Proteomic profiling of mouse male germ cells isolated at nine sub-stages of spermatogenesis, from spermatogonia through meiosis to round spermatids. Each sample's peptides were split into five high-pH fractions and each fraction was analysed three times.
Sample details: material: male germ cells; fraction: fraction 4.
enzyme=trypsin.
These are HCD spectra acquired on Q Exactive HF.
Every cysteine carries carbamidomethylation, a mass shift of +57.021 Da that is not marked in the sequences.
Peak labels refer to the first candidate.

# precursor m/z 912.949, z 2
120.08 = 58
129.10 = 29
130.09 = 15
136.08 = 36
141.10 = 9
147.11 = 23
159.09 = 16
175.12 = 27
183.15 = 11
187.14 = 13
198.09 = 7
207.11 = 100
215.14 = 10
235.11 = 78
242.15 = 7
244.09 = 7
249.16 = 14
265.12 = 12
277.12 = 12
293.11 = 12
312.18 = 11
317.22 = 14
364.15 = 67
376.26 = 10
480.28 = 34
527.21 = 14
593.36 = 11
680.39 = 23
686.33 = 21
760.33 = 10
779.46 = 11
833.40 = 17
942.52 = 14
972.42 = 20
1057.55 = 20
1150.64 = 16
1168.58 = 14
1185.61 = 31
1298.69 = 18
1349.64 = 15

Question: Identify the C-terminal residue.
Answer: K = lysine.

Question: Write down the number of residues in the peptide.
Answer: It contains 15 residues.

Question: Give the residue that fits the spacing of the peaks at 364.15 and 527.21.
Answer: A gap of 163.06 fits tyrosine (Y), residue mass 163.06.

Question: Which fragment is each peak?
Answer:
147.11 y1
317.22 y3
480.28 y4
593.36 y5
680.39 y6
779.46 y7
942.52 y8
1057.55 y9
1185.61 y10
1298.69 y11
235.11 b2
364.15 b3
527.21 b4
129.10 y1-H2O
130.09 y1-NH3
1168.58 y10-NH3
207.11 a2
242.15 internal IQ
244.09 internal QD
265.12 internal EY-CO
277.12 internal FE
293.11 internal EY
120.08 imm(F)
136.08 imm(Y)

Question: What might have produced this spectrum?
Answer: SFEYIQDYVSIYGLK (99%)

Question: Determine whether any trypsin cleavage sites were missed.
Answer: None.

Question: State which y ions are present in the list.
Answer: y1, y3, y4, y5, y6, y7, y8, y9, y10 and y11.

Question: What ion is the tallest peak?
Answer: Peak at m/z 207.11, assigned a2: the first 2 residues (SF), charge 1+, minus CO.

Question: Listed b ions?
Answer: b2, b3 and b4.